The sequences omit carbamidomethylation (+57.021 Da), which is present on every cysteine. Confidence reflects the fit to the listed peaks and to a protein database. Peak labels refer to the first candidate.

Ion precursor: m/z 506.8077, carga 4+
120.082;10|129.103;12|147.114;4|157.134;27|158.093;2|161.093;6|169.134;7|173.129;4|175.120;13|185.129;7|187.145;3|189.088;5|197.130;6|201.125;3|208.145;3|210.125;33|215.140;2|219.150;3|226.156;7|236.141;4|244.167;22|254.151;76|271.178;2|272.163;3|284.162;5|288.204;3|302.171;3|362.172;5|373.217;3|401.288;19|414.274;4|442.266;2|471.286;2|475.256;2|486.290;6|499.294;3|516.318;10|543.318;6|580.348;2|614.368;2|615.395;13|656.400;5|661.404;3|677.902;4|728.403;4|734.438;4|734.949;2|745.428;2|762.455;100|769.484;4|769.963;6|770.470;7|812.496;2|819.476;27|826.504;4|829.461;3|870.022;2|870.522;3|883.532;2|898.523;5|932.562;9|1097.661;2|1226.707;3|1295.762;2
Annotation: y(1) at 147.114, y(2) at 244.167, y(4) at 414.274, y(5) at 543.318, y(5)++ at 272.163, y(6) at 656.400, y(7) at 769.484, y(8) at 898.523, y(10) at 1097.661, y(11) at 1226.707, y(12)++ at 677.902, y(13)++ at 734.438, y(14)++ at 769.963, y(15)++ at 826.504, y(16)++ at 870.022, y(16)+++ at 580.348, b(2) at 185.129, b(5) at 486.290, y(1)-H2O at 129.103, y(2)-H2O at 226.156, a(2) at 157.134, int LTS-H2O at 284.162, int LTS at 302.171, int ALKE at 442.266, y(14)++ 13C at 770.470, y(16)++ 13C at 870.522
Peptide candidates:
* ALTSLALKEAKELIEGLPK [99%]
Modifications: none
Molecular formula: C92H162N22O28
Calculated mass: 2023.1929 Da
Precursor mass error: +4.3 ppm
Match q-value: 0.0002

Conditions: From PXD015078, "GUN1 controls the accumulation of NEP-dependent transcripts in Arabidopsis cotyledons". Source organism: Arabidopsis thaliana. Sample details: strain: Col-0; genotype: wild type; material: seedlings (cotyledons); treatment: none (no lincomycin); time: 6 days after sowing; extract: soluble protein fraction. Enzymatic digestion was performed using trypsin. Tandem mass spectra were obtained on Q Exactive.